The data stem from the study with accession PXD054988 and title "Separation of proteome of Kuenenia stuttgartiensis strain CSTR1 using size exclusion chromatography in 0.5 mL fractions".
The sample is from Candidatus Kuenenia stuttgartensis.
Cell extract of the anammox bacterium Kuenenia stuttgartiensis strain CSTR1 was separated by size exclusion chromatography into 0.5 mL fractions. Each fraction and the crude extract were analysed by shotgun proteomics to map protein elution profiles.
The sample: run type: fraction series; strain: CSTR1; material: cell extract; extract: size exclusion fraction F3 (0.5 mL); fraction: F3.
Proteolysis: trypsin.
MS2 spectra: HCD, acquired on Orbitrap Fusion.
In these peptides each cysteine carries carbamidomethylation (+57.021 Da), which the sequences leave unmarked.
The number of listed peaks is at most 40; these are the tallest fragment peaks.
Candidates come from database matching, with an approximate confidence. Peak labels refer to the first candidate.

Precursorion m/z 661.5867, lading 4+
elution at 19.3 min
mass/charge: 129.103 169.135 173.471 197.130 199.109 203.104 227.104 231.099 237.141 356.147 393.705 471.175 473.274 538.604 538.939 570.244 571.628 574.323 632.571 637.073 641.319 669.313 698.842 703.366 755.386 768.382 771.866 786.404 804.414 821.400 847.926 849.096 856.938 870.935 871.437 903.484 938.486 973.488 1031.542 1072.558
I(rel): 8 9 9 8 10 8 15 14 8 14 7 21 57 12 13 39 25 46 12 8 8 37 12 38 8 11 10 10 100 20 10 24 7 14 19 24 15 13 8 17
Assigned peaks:
- y_5, 473.27
- y_5++, 237.14
- y_6 +T, 574.32
- y_7 +E, 703.37
- y_8 +T, 804.41
- y_9 +V, 903.48
- y_17++, 938.49
- b_2 +VP, 197.13
- b_5 +EED, 570.24
- b_6 +V, 669.31
- b_7 +V, 768.38
- b_14++, 821.40
- b_15++ +V, 870.94
- y_1-H2O, 129.10
- y_8-H2O, 786.40
- y_8-H2O++, 393.71
- a_2, 169.14
- a_6, 641.32
- int. TP, 199.11
- int. TE-CO, 203.10
- int. PE, 227.10
- int. TE, 231.10
- int. PEE, 356.15
- int. PEED, 471.18
- b_15++ M+1, 871.44
Proposed sequence: VPEEDVVTEEKKEEVVTETPSAAK (90%)
Modifications: none | Intensity explained: 75% | Bond coverage: 10 of 23 | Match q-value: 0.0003 | Precursor neutral mass: 2642.318 Da